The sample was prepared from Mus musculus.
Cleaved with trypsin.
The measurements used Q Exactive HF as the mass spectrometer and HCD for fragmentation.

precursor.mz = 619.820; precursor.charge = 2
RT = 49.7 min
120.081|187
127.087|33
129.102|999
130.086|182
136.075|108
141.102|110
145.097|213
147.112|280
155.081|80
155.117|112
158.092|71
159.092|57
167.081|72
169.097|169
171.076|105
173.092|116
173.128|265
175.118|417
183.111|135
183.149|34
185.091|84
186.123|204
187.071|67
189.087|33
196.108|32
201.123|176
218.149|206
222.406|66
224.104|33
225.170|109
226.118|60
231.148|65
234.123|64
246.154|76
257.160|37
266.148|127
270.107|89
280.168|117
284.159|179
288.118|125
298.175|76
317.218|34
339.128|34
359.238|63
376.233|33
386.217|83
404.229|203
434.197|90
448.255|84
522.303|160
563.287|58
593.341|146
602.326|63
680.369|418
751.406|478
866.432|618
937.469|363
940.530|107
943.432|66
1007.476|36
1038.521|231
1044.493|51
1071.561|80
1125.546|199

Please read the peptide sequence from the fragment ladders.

From precursor m/z 619.820 and charge 2+, the neutral mass comes to 1237.625 Da.

With water plus a proton (19.018) as the starting point, the y ladder from the C-terminus reads:
y1 175.118: +156.100 = R
y2 246.154: +71.036 = A
y3 359.238: +113.084 = L/I
y4 522.303: +163.065 = Y
y5 593.341: +71.038 = A
y6 680.369: +87.028 = S
y7 751.406: +71.037 = A
y8 866.432: +115.026 = D
y9 937.469: +71.037 = A
y10 1038.521: +101.052 = T
y11 1125.546: +87.025 = S
End of the y ladder to MH+: 113.09 = L/I

Answer: the peptide is LSTADASAYLAR, with calculated mass 1237.630 Da. The ladders do not distinguish L from I.

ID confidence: very high
Peak identities: y1 +R 175.118 | y2 +A 246.154 | y3 +L 359.238 | y4 +Y 522.303 | y5 +A 593.341 | y6 +S 680.369 | y7 +A 751.406 | y8 +D 866.432 | y9 +A 937.469 | y10 +T 1038.521 | y11 +S 1125.546 | b2 +LS 201.123 | y1-NH3 158.092 | b2-H2O 183.111 | b3-H2O 284.159 | a2 173.128 | int(TA-CO) 145.097 | int(TA-H2O) 155.081 | int(ST-H2O) 171.076 | int(TA) 173.092 | int(AD) 187.071 | int(ST) 189.087 | int(TAD-H2O) 270.107 | int(TAD) 288.118 | imm(Y) 136.075